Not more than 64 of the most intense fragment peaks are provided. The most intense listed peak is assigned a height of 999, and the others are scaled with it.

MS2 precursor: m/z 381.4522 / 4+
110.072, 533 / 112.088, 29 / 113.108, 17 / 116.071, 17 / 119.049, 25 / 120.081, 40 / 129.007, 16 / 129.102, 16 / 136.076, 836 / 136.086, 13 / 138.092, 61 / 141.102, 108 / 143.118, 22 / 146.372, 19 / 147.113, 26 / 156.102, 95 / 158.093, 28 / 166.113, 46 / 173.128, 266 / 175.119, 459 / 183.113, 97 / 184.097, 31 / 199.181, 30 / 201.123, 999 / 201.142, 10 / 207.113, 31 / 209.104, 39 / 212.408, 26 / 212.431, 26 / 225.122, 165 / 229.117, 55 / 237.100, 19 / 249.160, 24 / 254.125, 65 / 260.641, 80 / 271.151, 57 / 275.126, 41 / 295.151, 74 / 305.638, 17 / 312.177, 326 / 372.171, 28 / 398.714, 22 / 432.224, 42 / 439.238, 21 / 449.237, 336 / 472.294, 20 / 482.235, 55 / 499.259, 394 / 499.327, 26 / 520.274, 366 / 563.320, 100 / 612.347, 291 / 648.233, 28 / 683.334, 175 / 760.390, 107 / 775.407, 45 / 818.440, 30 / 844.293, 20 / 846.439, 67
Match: DLNRIDLYAHHR, probability 0.99
Modifications: none | Theoretical neutral mass: 1521.7801 Da | Cleavages seen: 9 of 11 | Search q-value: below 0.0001 | Residues whose order the peaks leave open: D1-L2, N3-R4
Explained peaks:
- 201.123: a_2
- 136.076: imm. Y
- 110.072: imm. H
- 175.119: y_1
- 499.259: b_4
- 520.274: y_4
- 449.237: y_3
- 312.177: y_2
- 612.347: b_5
- 683.334: y_5
- 225.122: y_3^2+
- 260.641: y_4^2+
- 295.151: y_2-NH3
- 271.151: internal NR
- 229.117: b_2
- 482.235: b_4-NH3
- 275.126: internal HH
- 209.104: internal AH
- 112.088: imm. R-NH3
- 158.093: y_1-NH3
- 398.714: y_6^2+

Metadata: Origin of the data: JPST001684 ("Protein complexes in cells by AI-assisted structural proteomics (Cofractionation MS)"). The sample under study is from Bacillus subtilis subsp. subtilis str. 168. The sample: strain: 168. The digestion used trypsin. The peptides were measured on Q Exactive.